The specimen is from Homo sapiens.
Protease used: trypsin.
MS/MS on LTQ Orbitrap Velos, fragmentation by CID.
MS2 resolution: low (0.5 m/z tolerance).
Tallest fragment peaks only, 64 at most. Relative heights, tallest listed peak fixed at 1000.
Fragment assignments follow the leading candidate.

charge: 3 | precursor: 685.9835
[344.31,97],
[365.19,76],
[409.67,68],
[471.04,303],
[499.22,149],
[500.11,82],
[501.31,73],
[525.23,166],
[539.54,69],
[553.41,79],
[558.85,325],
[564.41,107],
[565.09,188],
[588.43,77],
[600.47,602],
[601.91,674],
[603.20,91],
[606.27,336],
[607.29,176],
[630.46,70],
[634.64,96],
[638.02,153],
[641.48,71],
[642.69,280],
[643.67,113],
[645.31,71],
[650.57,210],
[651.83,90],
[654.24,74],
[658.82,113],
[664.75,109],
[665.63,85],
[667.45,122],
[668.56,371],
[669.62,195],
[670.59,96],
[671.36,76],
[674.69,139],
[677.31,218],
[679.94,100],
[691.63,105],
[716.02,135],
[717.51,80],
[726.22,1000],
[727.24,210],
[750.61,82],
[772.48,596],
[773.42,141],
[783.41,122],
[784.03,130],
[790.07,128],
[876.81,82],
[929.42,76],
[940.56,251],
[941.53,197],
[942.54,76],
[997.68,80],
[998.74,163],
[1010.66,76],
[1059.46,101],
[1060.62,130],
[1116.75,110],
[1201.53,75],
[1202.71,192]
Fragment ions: [(726.22, "y14^2"), (772.48, "y7"), (668.56, "y13-18^2"), (606.27, "b6"), (558.85, "b11^2"), (471.04, "y9^2"), (642.69, "b13^2"), (940.56, "y9"), (677.31, "y13^2"), (565.09, "y11^2"), (499.22, "y10^2"), (773.42, "y7 13C"), (783.41, "y15^2 or b8-17"), (691.63, "b14^2"), (1059.46, "b10"), (344.31, "b4"), (997.68, "y10"), (588.43, "b6-18")]
Plausible peptides:
1. GSAQM[+15.9949]DPPQMGPAPTEAVQK [90%]
Mods: oxidation on M5 | Monoisotopic mass: 2054.9401 Da | Mass error: -5.6 ppm | Intensity explained: 43% | Bonds covered: 8 of 19 | Measured neutral mass: 2054.929 Da | Order taken from the database: G1-Q4, M5-D6, P8-Q9, P12-A13, T15-K20